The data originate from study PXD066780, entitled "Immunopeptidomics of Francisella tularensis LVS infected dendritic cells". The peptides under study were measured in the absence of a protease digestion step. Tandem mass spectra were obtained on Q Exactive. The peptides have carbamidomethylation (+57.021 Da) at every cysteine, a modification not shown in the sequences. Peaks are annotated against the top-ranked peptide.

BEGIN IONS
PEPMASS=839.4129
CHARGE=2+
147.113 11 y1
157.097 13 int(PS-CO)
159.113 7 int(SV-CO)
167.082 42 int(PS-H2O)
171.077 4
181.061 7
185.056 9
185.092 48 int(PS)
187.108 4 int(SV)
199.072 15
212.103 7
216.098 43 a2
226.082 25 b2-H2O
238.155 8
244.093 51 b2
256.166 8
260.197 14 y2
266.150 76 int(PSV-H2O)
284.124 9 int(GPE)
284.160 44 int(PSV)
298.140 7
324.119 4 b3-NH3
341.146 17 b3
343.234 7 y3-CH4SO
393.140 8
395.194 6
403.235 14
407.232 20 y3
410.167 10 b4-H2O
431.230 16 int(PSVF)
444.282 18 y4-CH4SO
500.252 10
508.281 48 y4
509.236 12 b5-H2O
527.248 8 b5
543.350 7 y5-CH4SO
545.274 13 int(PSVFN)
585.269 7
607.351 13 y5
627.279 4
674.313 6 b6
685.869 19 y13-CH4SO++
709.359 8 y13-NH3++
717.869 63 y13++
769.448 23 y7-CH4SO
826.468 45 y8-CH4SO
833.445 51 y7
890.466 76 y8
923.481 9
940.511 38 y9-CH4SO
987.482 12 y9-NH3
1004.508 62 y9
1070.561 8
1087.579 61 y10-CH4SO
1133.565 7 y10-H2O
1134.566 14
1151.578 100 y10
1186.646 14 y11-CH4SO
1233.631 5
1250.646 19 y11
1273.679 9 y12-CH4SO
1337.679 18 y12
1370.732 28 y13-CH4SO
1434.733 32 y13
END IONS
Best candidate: NEPSVFNGPEVTM[Oxidation]LK
Estimated probability: 99%
Other candidates: none
Modified residues: oxidation on M13 | Elemental formula: C73H116N18O25S | Cleavages seen: 12 of 14 | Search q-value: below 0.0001 | Protein: Neutral alpha-glucosidase AB (Ganab, Q8BHN3) | Species: Mus musculus | Measured neutral mass: 1676.811 Da | Residues whose order the peaks leave open: N1-E2, P9-E10